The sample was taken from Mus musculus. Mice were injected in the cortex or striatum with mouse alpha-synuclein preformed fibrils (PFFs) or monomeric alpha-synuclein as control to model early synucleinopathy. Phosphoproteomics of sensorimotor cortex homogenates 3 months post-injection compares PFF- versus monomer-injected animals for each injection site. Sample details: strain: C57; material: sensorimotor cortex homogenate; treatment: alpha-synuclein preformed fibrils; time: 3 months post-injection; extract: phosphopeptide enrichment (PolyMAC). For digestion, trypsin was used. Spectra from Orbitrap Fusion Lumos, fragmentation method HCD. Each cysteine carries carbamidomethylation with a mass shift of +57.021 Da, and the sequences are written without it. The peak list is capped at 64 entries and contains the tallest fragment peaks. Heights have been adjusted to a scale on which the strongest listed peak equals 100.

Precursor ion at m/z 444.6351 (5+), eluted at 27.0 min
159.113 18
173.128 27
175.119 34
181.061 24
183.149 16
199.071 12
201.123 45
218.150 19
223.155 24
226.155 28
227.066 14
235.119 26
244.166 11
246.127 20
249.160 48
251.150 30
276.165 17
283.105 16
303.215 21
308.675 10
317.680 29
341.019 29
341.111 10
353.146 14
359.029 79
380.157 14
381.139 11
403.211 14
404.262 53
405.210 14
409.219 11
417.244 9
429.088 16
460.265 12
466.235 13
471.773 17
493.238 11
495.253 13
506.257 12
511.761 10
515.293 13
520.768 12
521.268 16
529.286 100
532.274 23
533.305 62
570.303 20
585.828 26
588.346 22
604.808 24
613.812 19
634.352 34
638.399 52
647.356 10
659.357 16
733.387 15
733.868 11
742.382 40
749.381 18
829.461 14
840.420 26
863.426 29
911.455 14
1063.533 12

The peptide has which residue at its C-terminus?
Residue: lysine (K).

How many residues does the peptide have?
20 residues.

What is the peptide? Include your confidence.
QDGPLPKPHSVSLNDTETRK
ID confidence: very high, 99%

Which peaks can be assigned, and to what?
303.215: y_2; 404.262: y_3; 533.305: y_4; 634.352: y_5; 317.680: y_5^2+; 749.381: y_6; 863.426: y_7; 1063.533: y_9; 532.274: y_9^2+; 742.382: y_13^2+; 495.253: y_13^3+; 570.303: y_15^3+; 659.357: y_18^3+; 515.293: y_4-H2O; 308.675: y_5-H2O^2+; 733.868: y_13-NH3^2+; 227.066: b_2-NH3; 283.105: b_3-H2O; 380.157: b_4-H2O; 381.139: b_4-NH3; 493.238: b_5-H2O; 613.812: b_12-NH3^2+; 460.265: internal-PKPH

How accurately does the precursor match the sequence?
Theoretical m/z 444.6341; mass error +2.2 ppm.